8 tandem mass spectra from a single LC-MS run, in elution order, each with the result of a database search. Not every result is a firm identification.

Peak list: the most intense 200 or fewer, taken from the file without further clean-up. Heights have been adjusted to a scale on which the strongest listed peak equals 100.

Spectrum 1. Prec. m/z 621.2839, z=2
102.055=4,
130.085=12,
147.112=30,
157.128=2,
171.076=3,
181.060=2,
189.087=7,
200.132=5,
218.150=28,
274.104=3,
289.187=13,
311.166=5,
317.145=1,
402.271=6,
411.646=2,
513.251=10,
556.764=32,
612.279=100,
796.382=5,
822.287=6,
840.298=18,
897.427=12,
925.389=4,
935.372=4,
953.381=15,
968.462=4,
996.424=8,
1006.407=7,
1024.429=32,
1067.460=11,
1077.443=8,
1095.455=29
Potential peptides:
1) ESGATNEEIAAK with a sodium ion in place of a proton (+21.982 Da); the site is not settled	probable
Protein match: F-BAR domain-containing protein (HPBE_LOCUS9834, A0A3P7ZEG5)
Ions assigned: {"102.055": "a1+", "130.085": "y1-NH3+", "147.112": "y1+", "189.087": "a2+", "218.150": "y2+", "274.104": "b3+", "289.187": "y3+", "317.145": "SGAT internal", "402.271": "y4+", "513.251": "y10++", "556.764": "y11++", "612.279": "prec-H2O++", "796.382": "y7+", "822.287": "b8-H2O+", "840.298": "b8+", "897.427": "y8+", "925.389": "a9+", "935.372": "b9-H2O+", "953.381": "b9+", "968.462": "y9+", "996.424": "a10+", "1006.407": "b10-H2O+", "1024.429": "b10+", "1067.460": "a11+", "1077.443": "b11-H2O+", "1095.455": "b11+"}

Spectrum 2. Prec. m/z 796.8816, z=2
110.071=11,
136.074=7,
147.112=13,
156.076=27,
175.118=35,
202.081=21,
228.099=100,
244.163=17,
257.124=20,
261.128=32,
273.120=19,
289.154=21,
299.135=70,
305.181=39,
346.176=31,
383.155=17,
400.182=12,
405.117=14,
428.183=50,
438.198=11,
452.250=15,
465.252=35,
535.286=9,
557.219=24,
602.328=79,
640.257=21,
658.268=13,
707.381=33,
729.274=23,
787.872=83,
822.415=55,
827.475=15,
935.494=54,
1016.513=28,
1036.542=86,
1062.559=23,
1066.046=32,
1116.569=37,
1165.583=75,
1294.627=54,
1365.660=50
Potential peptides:
1) (+26)-SNAEETLDEQFKR	probable
Modified residues: an acetaldehyde adduct on the N-terminus
Matched intensity: 58%
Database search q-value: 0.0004
Ions assigned: {"175.118": "y1+", "228.099": "b2+", "299.135": "b3+", "400.182": "a4+", "428.183": "b4+", "557.219": "b5+", "640.257": "b6-H2O+", "658.268": "b6+", "707.381": "y5+", "787.872": "prec-H2O++", "822.415": "y6+", "935.494": "y7+", "1036.542": "y8+", "1165.583": "y9+", "1294.627": "y10+", "1365.660": "y11+"}

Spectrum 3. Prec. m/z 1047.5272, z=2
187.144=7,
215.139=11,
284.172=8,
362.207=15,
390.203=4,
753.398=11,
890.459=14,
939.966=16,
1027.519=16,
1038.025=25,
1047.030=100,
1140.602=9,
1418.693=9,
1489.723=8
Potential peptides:
1) TIFLEAYDIHHGNGQLHK with an M+1 precursor	probable
Modified residues: none
Matched intensity: 100%
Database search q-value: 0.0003
Protein match: Spherulation-specific family 4 (HPBE_LOCUS22514, A0A183GIP3)
Ions assigned: {"187.144": "a2+", "215.139": "b2+", "284.172": "y2+", "362.207": "b3+", "390.203": "FLE internal", "753.398": "y7+", "890.459": "y8+", "939.966": "y16++", "1027.519": "y9+", "1038.025": "prec-H2O++", "1047.030": "prec++", "1140.602": "y10+", "1418.693": "y12+", "1489.723": "y13+"}

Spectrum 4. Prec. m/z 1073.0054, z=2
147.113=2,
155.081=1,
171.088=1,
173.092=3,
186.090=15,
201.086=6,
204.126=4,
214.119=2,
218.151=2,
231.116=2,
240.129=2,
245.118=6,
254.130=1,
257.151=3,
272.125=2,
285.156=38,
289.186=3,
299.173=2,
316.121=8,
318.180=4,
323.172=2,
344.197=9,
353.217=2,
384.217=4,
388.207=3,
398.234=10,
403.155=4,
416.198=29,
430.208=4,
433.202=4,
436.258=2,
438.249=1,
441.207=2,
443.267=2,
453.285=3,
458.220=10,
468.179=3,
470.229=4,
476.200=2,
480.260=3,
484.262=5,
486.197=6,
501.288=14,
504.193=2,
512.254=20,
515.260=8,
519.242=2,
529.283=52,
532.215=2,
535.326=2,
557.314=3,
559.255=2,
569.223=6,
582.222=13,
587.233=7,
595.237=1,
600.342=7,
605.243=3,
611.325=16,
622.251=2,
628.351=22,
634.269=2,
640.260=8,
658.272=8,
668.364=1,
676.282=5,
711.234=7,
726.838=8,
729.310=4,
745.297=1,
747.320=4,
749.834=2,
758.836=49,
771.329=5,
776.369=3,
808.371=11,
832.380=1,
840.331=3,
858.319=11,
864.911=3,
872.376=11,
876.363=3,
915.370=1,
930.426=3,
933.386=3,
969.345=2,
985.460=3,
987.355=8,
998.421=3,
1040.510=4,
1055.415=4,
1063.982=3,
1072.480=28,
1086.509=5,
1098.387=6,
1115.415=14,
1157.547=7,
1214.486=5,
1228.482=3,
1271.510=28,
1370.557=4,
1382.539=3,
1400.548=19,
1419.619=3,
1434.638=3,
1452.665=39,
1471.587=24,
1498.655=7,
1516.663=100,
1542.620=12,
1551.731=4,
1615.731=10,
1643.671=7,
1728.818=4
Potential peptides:
1) ANVMLVPM(ox)DATITHDDDAAK with an M+1 precursor	probable
Modified residues: oxidation on M8
Matched intensity: 55%
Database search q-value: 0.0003
Protein match: SCP domain-containing protein (HPBE_LOCUS2941, A0A183F9U8)
Ions assigned: {"147.113": "y1+", "155.081": "AT-H2O internal", "173.092": "AT internal", "186.090": "b2+", "214.119": "NV internal", "218.151": "y2+", "231.116": "VM internal", "285.156": "b3+", "289.186": "y3+", "416.198": "b4+", "443.267": "VMLV internal", "501.288": "a5+", "512.254": "b5-NH3+", "519.242": "y5+", "529.283": "b5+", "611.325": "b6-NH3+", "628.351": "b6+", "634.269": "y6+", "726.838": "y14-CH4SO++", "749.834": "y14-H2O++", "758.836": "y14++", "771.329": "y7+", "776.369": "y15-CH4SO++", "808.371": "y15++", "864.911": "y16++", "872.376": "y8+", "930.426": "y17++", "985.460": "y9+", "1040.510": "prec-CH4SO++", "1086.509": "y10+", "1157.547": "y11+", "1419.619": "y13+", "1452.665": "y14-CH4SO+", "1498.655": "y14-H2O+", "1516.663": "y14+", "1551.731": "y15-CH4SO+", "1615.731": "y15+", "1728.818": "y16+"}

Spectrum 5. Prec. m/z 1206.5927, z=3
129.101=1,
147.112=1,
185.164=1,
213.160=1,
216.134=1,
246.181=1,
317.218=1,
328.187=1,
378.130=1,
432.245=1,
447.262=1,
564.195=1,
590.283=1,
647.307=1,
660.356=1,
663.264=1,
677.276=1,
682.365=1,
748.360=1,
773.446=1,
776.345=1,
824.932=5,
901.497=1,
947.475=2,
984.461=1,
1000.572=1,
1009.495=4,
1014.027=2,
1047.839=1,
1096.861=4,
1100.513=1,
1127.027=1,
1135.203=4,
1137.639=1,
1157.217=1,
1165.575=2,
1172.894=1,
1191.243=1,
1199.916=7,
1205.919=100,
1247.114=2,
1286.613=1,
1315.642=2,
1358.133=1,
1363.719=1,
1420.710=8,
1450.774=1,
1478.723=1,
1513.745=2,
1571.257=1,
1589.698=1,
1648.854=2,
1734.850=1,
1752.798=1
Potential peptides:
1) VIDFDGEPLHYSTDYSKPTSPEHVQIVEDAVK with an M+2 precursor	secure
Modified residues: none
Matched intensity: 93%
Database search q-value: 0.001
Ions assigned: {"129.101": "y1-H2O+", "147.112": "y1+", "185.164": "a2+", "213.160": "b2+", "216.134": "SK internal", "246.181": "y2+", "317.218": "y3+", "328.187": "b3+", "378.130": "DFD internal", "432.245": "y4+", "590.283": "b5+", "647.307": "b6+", "660.356": "y6+", "682.365": "y12++", "773.446": "y7+", "776.345": "b7+", "824.932": "y15++", "901.497": "y8+", "984.461": "b17++", "1000.572": "y9+", "1014.027": "y18++", "1096.861": "y29+++", "1127.027": "b20++", "1135.203": "y30+++", "1137.639": "y10+", "1165.575": "y21++", "1172.894": "y31+++", "1199.916": "prec-H2O+++", "1205.919": "prec+++", "1247.114": "y22++", "1286.613": "b11+", "1315.642": "y23++", "1358.133": "b24++", "1363.719": "y12+", "1420.710": "y25++", "1478.723": "b26++", "1513.745": "y27++", "1571.257": "y28++", "1589.698": "b14+", "1648.854": "y15+", "1752.798": "b15+"}

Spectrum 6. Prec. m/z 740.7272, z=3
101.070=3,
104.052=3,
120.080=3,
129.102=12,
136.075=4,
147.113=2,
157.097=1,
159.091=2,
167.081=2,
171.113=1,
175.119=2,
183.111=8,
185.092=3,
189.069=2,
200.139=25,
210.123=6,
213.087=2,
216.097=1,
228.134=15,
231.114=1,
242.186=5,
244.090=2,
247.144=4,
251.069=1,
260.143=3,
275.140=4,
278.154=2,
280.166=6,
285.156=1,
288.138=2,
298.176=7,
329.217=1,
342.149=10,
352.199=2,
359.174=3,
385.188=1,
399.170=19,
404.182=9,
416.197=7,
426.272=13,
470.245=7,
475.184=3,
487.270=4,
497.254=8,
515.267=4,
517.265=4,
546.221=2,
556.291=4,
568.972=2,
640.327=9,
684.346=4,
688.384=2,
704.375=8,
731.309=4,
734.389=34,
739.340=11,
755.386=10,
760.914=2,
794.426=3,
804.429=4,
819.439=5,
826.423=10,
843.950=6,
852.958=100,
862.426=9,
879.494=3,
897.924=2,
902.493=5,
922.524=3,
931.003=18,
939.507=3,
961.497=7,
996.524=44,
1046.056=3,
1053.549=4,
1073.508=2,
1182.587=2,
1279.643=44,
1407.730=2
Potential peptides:
1) QVMGVPSLKPENLAAQSFFR with an M+1 precursor	secure
Modified residues: none
Matched intensity: 82%
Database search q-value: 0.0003
Protein match: GLOBIN domain-containing protein (HPBE_LOCUS7308, A0A183FJT0)
Ions assigned: {"101.070": "a1+", "104.052": "imm(M)", "120.080": "imm(F)", "129.102": "GV-CO internal", "157.097": "GV internal", "167.081": "PS-H2O internal", "175.119": "y1+", "185.092": "PS internal", "189.069": "MG internal", "200.139": "a2+", "210.123": "b2-H2O+", "216.097": "QS internal", "228.134": "b2+", "231.114": "VM internal", "242.186": "LK internal", "280.166": "PSL-H2O internal", "288.138": "VMG internal", "298.176": "PSL internal", "329.217": "SLK internal", "342.149": "b3-NH3+", "359.174": "b3+", "385.188": "MGVP internal", "399.170": "b4-NH3+", "416.197": "b4+", "426.272": "PSLK internal", "487.270": "a5+", "497.254": "b5-H2O+", "515.267": "b5+", "556.291": "y4+", "640.327": "y11++", "684.346": "y5+", "704.375": "y12++", "734.389": "prec-H2O+++", "755.386": "y6+", "760.914": "y13++", "794.426": "b8-H2O+", "804.429": "y14++", "826.423": "y7+", "843.950": "y15-H2O++", "852.958": "y15++", "902.493": "y16++", "922.524": "b9-H2O+", "931.003": "y17++", "939.507": "y8+", "996.524": "y18++", "1046.056": "y19++", "1053.549": "y9+", "1182.587": "y10+", "1279.643": "y11+", "1407.730": "y12+"}

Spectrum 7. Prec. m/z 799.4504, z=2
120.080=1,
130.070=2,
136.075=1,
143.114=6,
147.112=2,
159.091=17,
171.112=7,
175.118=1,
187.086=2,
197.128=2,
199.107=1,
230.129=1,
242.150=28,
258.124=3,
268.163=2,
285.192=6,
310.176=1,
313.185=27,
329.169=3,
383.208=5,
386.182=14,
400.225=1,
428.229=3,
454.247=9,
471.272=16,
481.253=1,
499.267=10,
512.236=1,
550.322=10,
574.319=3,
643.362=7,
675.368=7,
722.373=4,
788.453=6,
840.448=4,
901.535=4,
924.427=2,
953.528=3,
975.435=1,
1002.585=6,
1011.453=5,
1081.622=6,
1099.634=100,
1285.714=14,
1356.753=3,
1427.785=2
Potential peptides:
1) GIAAWPTLLTANQ(deam)LK	uncertain
2) GIAAWPTLLTAN(deam)QLK	uncertain
The site of the modification is ambiguous.
Protein match: SCP domain-containing protein (HPBE_LOCUS4590, A0A3P8APZ8)
Ions assigned for the first candidate: {"147.112": "y1+", "159.091": "imm(W)", "171.112": "b2+", "199.107": "PT internal", "230.129": "AW-CO internal", "242.150": "b3+", "258.124": "AW internal", "285.192": "a4+", "313.185": "b4+", "471.272": "a5+", "481.253": "b5-H2O+", "499.267": "b5+", "550.322": "y10++", "574.319": "y5+", "643.362": "y11++", "675.368": "y6+", "788.453": "y7+", "901.535": "y8+", "1002.585": "y9+", "1081.622": "y10-H2O+", "1099.634": "y10+", "1285.714": "y11+", "1356.753": "y12+", "1427.785": "y13+"}

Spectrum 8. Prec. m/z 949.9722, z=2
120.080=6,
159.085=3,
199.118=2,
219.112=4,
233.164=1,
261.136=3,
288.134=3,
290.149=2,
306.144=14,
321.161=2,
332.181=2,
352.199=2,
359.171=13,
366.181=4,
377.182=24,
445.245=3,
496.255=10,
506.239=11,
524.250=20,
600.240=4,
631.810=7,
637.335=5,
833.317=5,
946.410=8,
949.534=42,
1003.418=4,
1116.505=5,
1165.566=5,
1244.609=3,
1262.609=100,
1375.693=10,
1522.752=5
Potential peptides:
1) SAFAFIPGTC(mmts)DELALGIK	probable
Modified residues: methylthio (MMTS) blocking on C10
Matched intensity: 75%
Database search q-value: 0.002
Protein match: Apyrase-3 (apy-3, G4WZX9)
Ions assigned: {"120.080": "imm(F)", "219.112": "AF internal", "288.134": "b3-H2O+", "290.149": "AFA internal", "306.144": "b3+", "359.171": "b4-H2O+", "366.181": "FAF internal", "377.182": "b4+", "496.255": "a5+", "506.239": "b5-H2O+", "524.250": "b5+", "631.810": "y12++", "637.335": "b6+", "1165.566": "y11+", "1244.609": "y12-H2O+", "1262.609": "y12+", "1375.693": "y13+", "1522.752": "y14+"}

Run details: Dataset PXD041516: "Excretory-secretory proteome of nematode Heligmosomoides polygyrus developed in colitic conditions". Biological source: Heligmosomoides polygyrus bakeri. The study compares the excretory-secretory proteins of Heligmosomoides polygyrus bakeri fourth-stage larvae, males and females, that developed in mice with dextran sulphate sodium-induced colitis or in untreated control mice. Larvae were collected six days after infection, cultured by sex, and their secreted proteins identified by LC-MS/MS. Experimental condition: material: excretory-secretory products; time: L4 stage (6 days post infection). The sample was digested using trypsin. Acquisition was done on LTQ Orbitrap Elite.